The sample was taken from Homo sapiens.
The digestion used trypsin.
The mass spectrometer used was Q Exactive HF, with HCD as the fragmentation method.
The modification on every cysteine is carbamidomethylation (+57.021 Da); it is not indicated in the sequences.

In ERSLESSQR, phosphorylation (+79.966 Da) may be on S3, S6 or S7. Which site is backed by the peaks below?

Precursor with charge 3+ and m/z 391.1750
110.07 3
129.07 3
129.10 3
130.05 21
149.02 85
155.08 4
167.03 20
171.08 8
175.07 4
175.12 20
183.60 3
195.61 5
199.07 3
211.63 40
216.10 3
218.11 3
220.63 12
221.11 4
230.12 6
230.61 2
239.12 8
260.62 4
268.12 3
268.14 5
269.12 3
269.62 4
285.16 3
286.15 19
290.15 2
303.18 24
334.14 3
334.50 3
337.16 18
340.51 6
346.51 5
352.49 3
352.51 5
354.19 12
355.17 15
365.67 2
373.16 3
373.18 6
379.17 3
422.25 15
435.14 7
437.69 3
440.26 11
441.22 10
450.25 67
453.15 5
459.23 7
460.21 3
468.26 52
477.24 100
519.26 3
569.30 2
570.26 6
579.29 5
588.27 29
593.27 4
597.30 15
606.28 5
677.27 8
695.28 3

The site turns out to be S3: ERS(ph)LESSQR. Ion evidence (y4^2+ at 239.12, b3 at 453.15 and y4 at 477.24) fits S3, not S6. On the basis of y4^2+ at 239.12, y4 at 477.24 and y5 at 606.28, the site that fits is S3, not S7.

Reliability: 99%
Assignments: 175.07 int SS, 175.12 y1, 195.61 y3^2+, 216.10 int SQ, 230.12 y4-H2O^2+, 230.61 y4-NH3^2+, 239.12 y4^2+, 268.14 b2-H2O, 269.12 b2-NH3, 286.15 b2, 303.18 y2, 355.17 b3-H3PO4, 373.18 y3-NH3, 435.14 b3-H2O, 453.15 b3, 459.23 y4-H2O, 460.21 y4-NH3, 468.26 b4-H3PO4, 477.24 y4, 588.27 y5-H2O, 597.30 b5-H3PO4, 606.28 y5, 677.27 b5-H2O, 695.28 b5